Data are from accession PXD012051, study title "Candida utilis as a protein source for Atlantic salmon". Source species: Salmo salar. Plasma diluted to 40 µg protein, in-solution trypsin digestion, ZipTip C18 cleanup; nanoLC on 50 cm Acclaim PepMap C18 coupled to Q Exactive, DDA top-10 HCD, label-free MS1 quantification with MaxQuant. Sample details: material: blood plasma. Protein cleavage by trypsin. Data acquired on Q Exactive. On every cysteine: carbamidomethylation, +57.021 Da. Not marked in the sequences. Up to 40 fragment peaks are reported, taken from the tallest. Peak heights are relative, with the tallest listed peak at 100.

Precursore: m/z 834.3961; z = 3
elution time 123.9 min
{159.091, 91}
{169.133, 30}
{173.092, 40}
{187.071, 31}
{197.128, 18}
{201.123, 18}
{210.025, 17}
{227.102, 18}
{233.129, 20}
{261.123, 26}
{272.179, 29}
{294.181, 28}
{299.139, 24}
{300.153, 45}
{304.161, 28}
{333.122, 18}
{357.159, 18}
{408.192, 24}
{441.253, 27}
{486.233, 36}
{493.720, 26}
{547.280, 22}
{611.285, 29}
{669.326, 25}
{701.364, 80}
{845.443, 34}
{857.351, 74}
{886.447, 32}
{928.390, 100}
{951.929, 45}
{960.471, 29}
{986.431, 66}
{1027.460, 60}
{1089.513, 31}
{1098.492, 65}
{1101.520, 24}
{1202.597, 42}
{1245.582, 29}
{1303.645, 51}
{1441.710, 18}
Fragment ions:
y3	547.280
y6	845.443
y7	960.471
y8	1089.513
y9	1202.597
y10	1303.645
y16^2	951.929
y18^2	1101.520
b2	187.071
b3	300.153
b4	486.233
imm W	159.091
First choice: N(+0.98)AIWIGGSCTHTLEDINAWWR
Estimated confidence: probable, 95%
Modified residues: deamidation on N1
Elemental formula: C112H161N31O33S
Calculated mass: 2500.1594 Da
Mass error: +2.8 ppm
Matched intensity: 33%
Bond coverage: 10 of 20
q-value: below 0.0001
Measured neutral mass: 2500.166 Da
Residues whose order the peaks leave open: N1-A2, G6-H11, I16-A18, W19-R21